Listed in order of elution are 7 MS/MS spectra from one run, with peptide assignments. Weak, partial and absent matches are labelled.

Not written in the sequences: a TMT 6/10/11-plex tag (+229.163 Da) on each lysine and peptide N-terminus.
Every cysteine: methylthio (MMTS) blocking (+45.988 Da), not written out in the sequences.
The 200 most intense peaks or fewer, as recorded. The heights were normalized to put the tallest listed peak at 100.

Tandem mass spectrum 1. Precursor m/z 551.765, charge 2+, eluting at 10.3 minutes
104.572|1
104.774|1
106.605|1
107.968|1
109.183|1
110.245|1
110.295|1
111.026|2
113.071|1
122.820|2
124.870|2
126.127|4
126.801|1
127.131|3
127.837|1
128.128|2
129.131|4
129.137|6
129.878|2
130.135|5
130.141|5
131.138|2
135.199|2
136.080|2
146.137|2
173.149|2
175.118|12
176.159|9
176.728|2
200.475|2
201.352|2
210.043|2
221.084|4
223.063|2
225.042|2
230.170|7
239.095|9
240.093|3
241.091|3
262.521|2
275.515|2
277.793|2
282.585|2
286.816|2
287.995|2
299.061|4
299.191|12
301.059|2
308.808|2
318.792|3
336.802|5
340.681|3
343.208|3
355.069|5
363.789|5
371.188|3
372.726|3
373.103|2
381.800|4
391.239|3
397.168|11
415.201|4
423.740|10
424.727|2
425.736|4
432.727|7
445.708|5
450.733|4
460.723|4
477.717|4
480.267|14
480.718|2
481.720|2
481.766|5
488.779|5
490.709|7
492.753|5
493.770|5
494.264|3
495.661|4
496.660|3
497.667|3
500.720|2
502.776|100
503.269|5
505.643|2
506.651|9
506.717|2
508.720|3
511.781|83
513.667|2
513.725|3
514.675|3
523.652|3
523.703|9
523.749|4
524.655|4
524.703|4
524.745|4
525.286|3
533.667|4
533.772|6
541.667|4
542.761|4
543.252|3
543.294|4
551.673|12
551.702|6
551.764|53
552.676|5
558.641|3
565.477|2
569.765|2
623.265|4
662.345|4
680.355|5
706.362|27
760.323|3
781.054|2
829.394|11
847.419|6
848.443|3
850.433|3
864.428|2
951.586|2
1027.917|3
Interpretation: none found

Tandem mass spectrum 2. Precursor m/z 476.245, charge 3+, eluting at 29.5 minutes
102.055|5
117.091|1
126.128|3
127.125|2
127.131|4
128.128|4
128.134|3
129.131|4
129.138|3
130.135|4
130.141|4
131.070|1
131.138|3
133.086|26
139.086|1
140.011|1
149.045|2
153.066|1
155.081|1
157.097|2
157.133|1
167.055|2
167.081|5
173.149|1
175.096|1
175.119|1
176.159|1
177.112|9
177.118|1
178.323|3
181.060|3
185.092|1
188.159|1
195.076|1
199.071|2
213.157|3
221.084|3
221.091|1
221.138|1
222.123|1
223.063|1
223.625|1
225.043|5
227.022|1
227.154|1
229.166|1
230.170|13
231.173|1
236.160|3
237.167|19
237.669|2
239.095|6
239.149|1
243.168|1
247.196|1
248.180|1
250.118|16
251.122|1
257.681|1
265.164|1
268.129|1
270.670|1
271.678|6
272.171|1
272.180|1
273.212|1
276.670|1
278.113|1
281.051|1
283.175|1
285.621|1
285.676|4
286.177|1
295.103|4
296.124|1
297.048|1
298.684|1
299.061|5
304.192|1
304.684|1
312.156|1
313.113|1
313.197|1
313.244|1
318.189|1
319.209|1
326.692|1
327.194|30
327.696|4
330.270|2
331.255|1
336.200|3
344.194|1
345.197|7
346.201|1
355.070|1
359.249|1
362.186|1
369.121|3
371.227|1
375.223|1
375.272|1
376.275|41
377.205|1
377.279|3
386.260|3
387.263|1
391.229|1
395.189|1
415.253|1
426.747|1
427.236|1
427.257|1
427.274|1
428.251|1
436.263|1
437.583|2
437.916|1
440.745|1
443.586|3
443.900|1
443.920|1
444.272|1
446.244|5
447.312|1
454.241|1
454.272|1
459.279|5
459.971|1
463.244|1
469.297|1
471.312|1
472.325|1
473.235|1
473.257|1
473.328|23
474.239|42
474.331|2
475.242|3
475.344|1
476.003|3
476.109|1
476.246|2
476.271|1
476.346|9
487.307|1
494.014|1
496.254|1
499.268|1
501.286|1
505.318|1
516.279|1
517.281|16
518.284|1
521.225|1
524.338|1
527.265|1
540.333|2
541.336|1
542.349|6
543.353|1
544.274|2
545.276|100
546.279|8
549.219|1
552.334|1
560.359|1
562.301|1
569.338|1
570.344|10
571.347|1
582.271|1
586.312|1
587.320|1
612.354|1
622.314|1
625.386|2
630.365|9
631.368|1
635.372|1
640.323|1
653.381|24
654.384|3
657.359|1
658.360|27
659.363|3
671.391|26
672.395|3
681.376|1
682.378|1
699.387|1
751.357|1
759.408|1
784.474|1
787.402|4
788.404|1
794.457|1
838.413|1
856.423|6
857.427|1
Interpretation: DHSAFS[Phospho]PK [very low]
Peak identities:
376.275 y1
473.328 y2
237.167 y2 2+
230.170 intact tag
345.197 b1
542.349 y3-H3PO4
271.678 y3-H3PO4 2+
130.135 reporter ion
128.128 reporter ion
130.141 reporter ion
127.131 reporter ion
129.131 reporter ion
126.128 reporter ion
128.134 reporter ion
377.279 y1 13C
131.138 reporter ion
129.138 reporter ion
443.586 precursor-H3PO4 3+
127.125 reporter ion
474.331 y2 13C
476.246 precursor 3+
237.669 y2 2+ 13C
473.235 y6 2+
443.920 precursor-H3PO4 3+ 13C
231.173 intact tag 13C
359.249 y1-NH3
272.180 y3-H3PO4 2+ 13C
543.353 y3-H3PO4 13C
312.156 y3-NH3 2+
346.201 b1 13C
622.314 b4-H2O
640.323 b4

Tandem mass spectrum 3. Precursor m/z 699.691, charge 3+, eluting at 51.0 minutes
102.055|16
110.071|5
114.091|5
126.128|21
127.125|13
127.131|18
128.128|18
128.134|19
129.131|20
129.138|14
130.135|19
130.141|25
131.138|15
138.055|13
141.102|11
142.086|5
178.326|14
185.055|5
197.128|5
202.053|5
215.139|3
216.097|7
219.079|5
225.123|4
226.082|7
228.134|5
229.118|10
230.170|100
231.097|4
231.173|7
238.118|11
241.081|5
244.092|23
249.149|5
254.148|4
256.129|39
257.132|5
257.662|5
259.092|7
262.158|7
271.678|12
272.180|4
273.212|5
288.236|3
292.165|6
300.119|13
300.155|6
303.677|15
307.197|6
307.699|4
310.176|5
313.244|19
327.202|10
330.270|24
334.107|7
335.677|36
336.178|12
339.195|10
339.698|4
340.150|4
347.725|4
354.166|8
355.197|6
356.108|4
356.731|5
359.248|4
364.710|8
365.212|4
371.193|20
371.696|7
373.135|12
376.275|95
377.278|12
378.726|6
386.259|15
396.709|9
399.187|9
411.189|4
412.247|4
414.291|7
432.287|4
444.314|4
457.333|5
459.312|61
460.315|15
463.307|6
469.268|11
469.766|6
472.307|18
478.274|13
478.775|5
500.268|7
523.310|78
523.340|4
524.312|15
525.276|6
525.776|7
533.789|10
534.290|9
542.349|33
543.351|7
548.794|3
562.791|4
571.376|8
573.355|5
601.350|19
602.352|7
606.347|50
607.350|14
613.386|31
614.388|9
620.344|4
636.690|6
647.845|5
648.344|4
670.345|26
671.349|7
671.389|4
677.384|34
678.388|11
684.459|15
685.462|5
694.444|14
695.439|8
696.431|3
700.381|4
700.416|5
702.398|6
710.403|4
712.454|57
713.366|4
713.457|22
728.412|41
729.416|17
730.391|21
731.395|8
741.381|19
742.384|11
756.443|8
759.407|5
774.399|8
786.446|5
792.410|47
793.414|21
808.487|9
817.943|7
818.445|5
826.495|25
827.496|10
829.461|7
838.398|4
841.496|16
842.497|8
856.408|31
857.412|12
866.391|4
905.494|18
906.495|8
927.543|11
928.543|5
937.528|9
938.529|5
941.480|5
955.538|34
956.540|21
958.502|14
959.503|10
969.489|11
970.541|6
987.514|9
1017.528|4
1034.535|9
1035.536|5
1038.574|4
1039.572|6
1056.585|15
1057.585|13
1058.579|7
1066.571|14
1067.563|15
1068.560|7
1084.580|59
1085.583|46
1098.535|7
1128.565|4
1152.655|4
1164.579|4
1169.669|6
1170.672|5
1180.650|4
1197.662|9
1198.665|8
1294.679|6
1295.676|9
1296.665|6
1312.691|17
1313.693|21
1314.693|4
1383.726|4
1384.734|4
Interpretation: no reliable match

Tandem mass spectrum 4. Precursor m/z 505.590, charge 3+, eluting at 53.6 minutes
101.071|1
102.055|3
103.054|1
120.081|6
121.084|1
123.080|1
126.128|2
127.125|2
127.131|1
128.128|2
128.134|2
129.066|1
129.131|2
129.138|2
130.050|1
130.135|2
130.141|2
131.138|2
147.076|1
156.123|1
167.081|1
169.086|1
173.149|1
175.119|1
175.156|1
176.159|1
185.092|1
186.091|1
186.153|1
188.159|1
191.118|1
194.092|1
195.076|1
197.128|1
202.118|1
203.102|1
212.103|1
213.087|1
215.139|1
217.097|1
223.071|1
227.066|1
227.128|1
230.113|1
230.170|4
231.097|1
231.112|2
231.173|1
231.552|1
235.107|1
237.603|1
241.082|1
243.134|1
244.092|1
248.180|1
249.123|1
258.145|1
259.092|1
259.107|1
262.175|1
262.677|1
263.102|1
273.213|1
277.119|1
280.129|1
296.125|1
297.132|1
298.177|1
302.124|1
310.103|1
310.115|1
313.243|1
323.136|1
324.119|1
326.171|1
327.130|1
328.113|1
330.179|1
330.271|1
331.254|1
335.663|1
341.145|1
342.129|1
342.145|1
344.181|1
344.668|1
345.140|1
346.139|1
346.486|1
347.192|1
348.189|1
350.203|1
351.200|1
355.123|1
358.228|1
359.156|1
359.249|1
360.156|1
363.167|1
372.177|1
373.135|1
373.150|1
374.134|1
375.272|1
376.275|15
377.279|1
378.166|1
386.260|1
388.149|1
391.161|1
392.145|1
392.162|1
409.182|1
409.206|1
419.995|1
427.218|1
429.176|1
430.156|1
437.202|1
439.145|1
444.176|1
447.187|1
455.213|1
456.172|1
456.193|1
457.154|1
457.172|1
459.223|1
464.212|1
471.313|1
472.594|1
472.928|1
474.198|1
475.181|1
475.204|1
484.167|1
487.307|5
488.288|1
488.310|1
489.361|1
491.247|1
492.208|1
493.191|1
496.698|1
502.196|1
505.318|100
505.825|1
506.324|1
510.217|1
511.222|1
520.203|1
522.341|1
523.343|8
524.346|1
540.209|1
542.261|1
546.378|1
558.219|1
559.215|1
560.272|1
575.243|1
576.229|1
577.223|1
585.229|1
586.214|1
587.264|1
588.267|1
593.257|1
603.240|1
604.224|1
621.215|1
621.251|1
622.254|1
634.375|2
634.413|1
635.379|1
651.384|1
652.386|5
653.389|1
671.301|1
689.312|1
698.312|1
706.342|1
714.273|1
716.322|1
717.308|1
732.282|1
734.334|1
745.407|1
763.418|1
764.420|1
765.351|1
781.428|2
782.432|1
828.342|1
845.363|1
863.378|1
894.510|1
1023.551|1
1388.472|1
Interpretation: unidentified

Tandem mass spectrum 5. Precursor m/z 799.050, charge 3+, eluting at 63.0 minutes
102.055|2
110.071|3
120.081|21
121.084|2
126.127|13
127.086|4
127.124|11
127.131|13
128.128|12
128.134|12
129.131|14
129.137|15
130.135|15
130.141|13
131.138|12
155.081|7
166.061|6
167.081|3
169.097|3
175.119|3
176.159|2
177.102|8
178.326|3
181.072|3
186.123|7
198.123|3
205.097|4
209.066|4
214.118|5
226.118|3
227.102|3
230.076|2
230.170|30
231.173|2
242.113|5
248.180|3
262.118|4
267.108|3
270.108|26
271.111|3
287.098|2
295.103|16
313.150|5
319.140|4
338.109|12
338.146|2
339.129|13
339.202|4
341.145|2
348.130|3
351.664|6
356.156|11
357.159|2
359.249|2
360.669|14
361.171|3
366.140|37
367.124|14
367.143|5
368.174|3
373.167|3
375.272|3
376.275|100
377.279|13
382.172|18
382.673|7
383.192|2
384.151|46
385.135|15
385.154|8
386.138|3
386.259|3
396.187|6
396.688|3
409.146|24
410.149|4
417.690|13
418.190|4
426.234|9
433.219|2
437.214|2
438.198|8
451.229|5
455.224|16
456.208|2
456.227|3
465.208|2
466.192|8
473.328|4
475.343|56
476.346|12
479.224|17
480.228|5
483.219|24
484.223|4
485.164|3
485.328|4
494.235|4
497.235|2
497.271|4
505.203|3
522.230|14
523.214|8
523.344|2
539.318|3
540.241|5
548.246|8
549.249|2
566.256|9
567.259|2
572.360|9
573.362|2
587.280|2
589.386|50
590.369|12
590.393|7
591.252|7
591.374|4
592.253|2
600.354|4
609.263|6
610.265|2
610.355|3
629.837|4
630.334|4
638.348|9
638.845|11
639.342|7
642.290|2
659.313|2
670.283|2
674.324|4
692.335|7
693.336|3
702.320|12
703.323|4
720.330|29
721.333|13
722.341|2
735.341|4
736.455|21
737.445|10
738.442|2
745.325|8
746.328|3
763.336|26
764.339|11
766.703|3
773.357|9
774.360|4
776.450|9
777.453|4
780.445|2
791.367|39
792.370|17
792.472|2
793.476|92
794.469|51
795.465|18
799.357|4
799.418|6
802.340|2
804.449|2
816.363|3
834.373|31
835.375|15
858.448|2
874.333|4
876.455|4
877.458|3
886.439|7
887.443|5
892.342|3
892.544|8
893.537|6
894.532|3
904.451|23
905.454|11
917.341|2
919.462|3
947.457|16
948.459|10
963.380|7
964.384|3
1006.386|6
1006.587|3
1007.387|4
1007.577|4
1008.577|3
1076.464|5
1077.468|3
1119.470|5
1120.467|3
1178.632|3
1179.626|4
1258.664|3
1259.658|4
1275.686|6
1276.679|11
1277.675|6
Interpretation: unassigned

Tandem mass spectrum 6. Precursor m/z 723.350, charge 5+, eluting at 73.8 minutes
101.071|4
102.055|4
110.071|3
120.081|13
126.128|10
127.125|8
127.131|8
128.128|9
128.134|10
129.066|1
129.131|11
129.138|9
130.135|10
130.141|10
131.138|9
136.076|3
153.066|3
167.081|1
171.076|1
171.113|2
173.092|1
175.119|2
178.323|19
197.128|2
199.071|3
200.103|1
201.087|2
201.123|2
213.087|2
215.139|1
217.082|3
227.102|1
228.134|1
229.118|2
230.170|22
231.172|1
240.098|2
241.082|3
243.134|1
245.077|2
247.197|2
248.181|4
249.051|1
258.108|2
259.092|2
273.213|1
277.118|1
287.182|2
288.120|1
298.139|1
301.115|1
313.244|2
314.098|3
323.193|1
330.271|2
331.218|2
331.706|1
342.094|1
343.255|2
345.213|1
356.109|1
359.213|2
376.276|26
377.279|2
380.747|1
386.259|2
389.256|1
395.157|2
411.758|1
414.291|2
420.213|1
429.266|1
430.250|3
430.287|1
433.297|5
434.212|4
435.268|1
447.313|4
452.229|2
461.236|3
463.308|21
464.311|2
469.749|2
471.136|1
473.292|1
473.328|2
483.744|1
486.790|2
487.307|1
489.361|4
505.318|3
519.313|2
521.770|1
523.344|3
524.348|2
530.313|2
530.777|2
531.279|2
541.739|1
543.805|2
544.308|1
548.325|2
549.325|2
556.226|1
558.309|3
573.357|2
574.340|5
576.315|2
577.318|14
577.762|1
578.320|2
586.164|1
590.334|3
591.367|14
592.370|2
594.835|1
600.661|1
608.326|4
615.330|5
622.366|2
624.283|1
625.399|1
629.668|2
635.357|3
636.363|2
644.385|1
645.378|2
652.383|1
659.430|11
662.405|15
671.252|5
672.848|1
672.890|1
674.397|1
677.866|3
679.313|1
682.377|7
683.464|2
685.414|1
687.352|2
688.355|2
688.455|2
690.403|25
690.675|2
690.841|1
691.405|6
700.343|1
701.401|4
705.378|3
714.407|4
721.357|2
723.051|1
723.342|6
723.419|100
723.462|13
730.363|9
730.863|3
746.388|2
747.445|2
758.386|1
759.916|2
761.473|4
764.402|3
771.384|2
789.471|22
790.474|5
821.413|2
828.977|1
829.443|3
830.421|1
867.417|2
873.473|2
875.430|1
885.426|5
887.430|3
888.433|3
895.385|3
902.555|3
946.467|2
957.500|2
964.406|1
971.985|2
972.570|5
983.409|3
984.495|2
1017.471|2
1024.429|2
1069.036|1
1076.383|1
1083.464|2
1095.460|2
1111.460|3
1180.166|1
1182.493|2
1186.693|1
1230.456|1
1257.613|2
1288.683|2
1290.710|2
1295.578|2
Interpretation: EAFLVLS[Phospho]DEEDLSCGKDESEAVAQSK [high]
Peak identities:
376.276 y1
690.403 b4
789.471 b5
230.170 intact tag
463.308 y2
662.405 y4
591.367 y3
577.318 b3
120.081 Imm-F
129.131 reporter ion
130.135 reporter ion
130.141 reporter ion
128.134 reporter ion
126.128 reporter ion
128.128 reporter ion
129.138 reporter ion
131.138 reporter ion
127.131 reporter ion
127.125 reporter ion
691.405 b4 13C
790.474 b5 13C
574.340 y3-NH3
101.071 Imm-Q
102.055 Imm-E
761.473 y5
430.250 b2
902.555 b6
464.311 y2 13C
359.213 b1
971.985 y14 2+
645.378 y4-NH3
287.182 y3-H2O 2+
377.279 y1 13C
530.313 internal-GKD
592.370 y3 13C
573.357 y3-H2O
331.218 a1
578.320 b3 13C
331.706 y4 2+
288.120 internal-SEA
679.313 internal-CGKD
231.172 intact tag 13C
323.193 y4-NH3 2+

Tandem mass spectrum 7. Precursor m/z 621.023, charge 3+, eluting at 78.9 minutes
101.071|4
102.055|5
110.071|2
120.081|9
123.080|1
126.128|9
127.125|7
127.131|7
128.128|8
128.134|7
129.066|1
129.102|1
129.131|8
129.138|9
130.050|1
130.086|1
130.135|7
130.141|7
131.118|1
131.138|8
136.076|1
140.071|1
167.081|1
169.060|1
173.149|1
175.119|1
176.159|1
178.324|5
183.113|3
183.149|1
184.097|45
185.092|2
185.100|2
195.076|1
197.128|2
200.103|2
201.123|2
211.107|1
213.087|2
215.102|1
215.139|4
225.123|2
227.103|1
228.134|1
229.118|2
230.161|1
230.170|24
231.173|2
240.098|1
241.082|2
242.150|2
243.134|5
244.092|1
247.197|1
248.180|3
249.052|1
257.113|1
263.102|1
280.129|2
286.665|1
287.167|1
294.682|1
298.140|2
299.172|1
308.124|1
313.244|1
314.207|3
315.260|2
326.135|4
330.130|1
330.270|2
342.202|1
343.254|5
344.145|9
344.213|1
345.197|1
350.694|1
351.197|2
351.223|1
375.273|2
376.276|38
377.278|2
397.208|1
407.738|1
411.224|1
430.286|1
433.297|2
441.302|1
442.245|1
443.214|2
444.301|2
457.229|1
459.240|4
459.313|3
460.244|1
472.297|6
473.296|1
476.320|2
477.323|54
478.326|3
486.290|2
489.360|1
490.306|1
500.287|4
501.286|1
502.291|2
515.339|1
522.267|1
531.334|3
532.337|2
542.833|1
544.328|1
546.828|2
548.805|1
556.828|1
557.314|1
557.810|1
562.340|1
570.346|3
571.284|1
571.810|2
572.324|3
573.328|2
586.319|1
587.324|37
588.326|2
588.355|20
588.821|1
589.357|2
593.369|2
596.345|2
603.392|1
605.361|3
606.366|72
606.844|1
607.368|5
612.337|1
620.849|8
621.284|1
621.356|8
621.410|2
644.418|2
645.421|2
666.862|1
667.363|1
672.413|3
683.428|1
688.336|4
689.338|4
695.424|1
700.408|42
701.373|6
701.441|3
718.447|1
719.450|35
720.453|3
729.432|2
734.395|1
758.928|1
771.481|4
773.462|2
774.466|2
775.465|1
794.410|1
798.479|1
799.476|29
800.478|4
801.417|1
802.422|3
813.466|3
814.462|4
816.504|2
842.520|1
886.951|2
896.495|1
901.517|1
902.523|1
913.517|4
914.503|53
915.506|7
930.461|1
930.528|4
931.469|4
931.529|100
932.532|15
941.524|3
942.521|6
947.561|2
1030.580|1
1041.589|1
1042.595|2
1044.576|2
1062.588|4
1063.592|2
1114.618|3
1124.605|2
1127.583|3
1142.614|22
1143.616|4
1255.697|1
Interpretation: none found

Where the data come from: Species: Mus musculus. The study asks how the natural compound Corylin delays aging in mice, using proteome, phosphoproteome and lysine acetylome profiling of quadriceps, kidney and liver from male and female mice. Young, aged, and aged Corylin-treated mice are compared, with samples multiplexed by TMT 10-plex labeling alongside a pooled reference channel. These runs are the phosphoproteome part. Sample conditions: strain: C57BL/6J; material: quadriceps muscle; extract: TiO2 phosphopeptide enrichment (acetyl-lysine flow-through); sex: female; mixed groups: young, aged, aged + Corylin, pooled reference. The proteins had been digested by trypsin. The instrument in this experiment was Orbitrap Fusion Lumos.